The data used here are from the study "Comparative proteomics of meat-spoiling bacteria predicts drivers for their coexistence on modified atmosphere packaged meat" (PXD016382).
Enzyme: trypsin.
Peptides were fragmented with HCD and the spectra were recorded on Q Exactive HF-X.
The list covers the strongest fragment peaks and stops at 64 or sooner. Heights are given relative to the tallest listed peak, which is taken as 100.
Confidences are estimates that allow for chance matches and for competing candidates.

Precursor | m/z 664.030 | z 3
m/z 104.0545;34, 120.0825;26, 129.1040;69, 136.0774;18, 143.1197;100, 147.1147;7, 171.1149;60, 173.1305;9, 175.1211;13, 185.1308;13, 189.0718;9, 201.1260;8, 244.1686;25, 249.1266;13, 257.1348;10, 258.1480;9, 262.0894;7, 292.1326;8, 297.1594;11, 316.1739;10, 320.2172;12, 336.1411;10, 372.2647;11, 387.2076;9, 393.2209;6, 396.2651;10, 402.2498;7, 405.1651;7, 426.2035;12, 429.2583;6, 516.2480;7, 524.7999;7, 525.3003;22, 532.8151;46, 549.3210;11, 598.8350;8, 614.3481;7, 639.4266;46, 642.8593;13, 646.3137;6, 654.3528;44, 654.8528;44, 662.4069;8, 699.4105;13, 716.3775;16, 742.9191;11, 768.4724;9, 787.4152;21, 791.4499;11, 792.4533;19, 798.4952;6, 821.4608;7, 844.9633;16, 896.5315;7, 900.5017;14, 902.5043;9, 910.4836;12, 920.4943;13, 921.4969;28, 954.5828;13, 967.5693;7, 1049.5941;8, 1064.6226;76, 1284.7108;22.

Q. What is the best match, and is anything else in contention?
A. AVMGFSIGYPAQEPGIKPK
Assignment confidence: 0.99

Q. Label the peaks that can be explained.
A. 143.1197 a2+ | 1064.6226 y10+ | 129.1040 y1-H2O+ | 171.1149 b2+ | 532.8151 y10++ | 639.4266 y6+ | 104.0545 immonium M | 120.0825 immonium F | 244.1686 y2+ | 1284.7108 y12+ | 136.0774 immonium Y | 844.9633 y16++ | 642.8593 y12++ | 426.2035 internal-PAQE | 910.4836 y17++ | 320.2172 y6++ | 372.2647 y3+ | 742.9191 y14++ | 297.1594 internal-PAQ | 396.2651 internal-PGIK | 336.1411 internal-MGF | 189.0718 internal-MG | 258.1480 internal-SIG | 768.4724 y7+ | 173.1305 internal-SI-CO | 292.1326 internal-GFS | 201.1260 internal-SI | 896.5315 y8+ | 147.1147 y1+ | 614.3481 y11++ | 967.5693 y9+
Looks chimeric with: LAMLLAGQENIR, charge 2, m/z 664.89; its peaks: 175.1211 y1+ | 185.1308 b2+ | 316.1739 b3+ | 402.2498 y3+ | 429.2583 b4+ | 716.3775 y6+ | 787.4152 y7+ | 900.5017 y8+